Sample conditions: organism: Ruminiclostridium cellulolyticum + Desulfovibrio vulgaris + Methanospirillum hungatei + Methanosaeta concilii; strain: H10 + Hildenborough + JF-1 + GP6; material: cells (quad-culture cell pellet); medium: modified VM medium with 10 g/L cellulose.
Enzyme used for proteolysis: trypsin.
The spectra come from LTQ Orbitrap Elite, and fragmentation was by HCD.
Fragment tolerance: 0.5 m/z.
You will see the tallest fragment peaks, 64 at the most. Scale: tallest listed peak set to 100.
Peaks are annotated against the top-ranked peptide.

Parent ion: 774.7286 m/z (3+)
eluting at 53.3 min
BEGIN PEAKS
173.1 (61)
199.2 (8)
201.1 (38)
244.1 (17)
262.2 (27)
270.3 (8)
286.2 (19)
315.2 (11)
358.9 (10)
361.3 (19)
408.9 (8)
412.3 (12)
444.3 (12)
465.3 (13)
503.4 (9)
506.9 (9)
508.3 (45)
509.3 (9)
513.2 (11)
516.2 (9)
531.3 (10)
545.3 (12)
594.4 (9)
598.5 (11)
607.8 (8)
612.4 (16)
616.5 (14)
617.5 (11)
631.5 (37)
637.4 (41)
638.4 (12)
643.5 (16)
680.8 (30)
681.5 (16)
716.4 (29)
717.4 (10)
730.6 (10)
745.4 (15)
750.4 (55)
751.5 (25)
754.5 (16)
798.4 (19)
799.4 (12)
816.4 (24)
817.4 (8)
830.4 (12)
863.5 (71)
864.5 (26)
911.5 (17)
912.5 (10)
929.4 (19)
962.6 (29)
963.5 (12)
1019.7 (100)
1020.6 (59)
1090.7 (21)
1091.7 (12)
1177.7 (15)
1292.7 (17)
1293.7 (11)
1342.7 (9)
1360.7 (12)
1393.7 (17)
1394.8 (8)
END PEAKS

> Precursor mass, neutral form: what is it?
Result 2321.164 Da; calc: (m/z − 1.00728) × 3.

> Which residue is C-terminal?
Lysine, K.

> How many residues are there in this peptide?
22 residues.

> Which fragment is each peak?
ion	m/z
y2 +DK	262.2
y3 +V	361.3
y4 +F	508.3
y5 +E	637.4
y6 +L	750.4
y7 +L	863.5
y8 +V	962.6
y9 +G	1019.7
y10 +A	1090.7
y11 +S	1177.7
y12 +D	1292.7
y13 +T	1393.7
b2 +TV	201.1
b3 +N	315.2
b4 +E	444.3
b5 +S	531.3
b7 +VD	745.4
b8 +A	816.4
b9 +L	929.4
b14	1360.7
b14^2+	680.8
b15^2+ +V	730.6
y2-H2O	244.1
b5-H2O	513.2
b6-H2O	612.4
b8-H2O	798.4
b9-H2O	911.5
b12-H2O^2+	607.8
b13-H2O^2+	643.5
a2	173.1
y4 M+1	509.3
y5 M+1	638.4
y6 M+1	751.5
b8-H2O M+1	799.4
b8 M+1	817.4
y7 M+1	864.5
b9-H2O M+1	912.5
y8 M+1	963.5
y9 M+1	1020.6
y10 M+1	1091.7
y12 M+1	1293.7
y13 M+1	1394.8

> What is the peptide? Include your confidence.
TVNESVDALTDSAGVLLEFVDK
Chance of being right: 99%
Also possible: none found